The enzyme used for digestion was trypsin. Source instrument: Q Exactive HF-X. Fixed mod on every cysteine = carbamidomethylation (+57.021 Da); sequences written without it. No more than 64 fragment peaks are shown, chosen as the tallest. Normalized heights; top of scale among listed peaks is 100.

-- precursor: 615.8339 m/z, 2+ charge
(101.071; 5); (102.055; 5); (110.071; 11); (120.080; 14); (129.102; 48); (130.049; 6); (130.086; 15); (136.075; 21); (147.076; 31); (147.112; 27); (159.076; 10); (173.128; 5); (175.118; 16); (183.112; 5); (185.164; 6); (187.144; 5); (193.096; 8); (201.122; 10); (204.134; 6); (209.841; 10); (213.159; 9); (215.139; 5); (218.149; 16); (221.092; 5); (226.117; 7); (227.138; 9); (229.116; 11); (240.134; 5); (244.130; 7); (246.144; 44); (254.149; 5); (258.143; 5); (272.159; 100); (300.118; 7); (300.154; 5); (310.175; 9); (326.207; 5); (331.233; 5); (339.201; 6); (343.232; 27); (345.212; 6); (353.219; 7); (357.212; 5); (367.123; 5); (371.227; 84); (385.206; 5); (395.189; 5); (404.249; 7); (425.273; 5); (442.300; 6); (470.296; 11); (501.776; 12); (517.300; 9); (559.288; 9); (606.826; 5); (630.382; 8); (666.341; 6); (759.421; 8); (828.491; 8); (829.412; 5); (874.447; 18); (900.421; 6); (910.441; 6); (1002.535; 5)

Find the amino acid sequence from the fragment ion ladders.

The precursor m/z of 615.8339 at charge 2+ translates to a neutral mass of 1229.653 Da.

y series, C-terminal end first, starting from the mass of water plus a proton (19.018):
y1 147.112: +128.094 = K
y2 218.149: +71.037 = A
y3 331.233: +113.084 = L/I
y? 517.300: +186.067 = a gap (could be W, or A + D, or E + G, in either order)
y? 630.382: +113.082 = L/I
y? 759.421: +129.039 = E
y? 874.447: +115.026 = D
y? 1002.535: +128.088 = K
Mass difference, last y ion to MH+: 228.13 = a gap (could be D + L/I, or E + V, in either order)

b ladder as read from the N-terminus, with a proton (1.007) as the base:
b2 229.116: +228.109 = a gap (could be D + L/I, or E + V, or M + P, in either order)
b3 357.212: +128.096 = K
b? 900.421: +543.209 = a stretch of undetermined residues
Subtract the last b ion from the whole peptide (MH+, less water): 312.23 = a stretch of undetermined residues

That gives [gap 228.109]KDEL[gap 186.067]LAK; these steps do not settle the rest. L stands for leucine or isoleucine, which have the same mass.

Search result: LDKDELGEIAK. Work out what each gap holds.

LD accounts for the 228.109 gap (calc. 228.111).
GE accounts for the 186.067 gap (calc. 186.064).
Total: 1229.650 Da calculated, 1229.653 Da from the precursor.

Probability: 99%
Fragment ions: 129.10 y1-H2O, 147.11 y1, 874.45 y8, 218.15 y2, 130.09 y1-NH3, 501.78 y9 2+, 229.12 b2, 201.12 a2, 559.29 y10 2+, 517.30 y5, 759.42 y7, 630.38 y6, 339.20 b3-H2O, 900.42 b8, 606.83 precursor-H2O 2+, 357.21 b3, 102.06 Imm-E, 1002.54 y9, 331.23 y3, 300.15 internal-ELG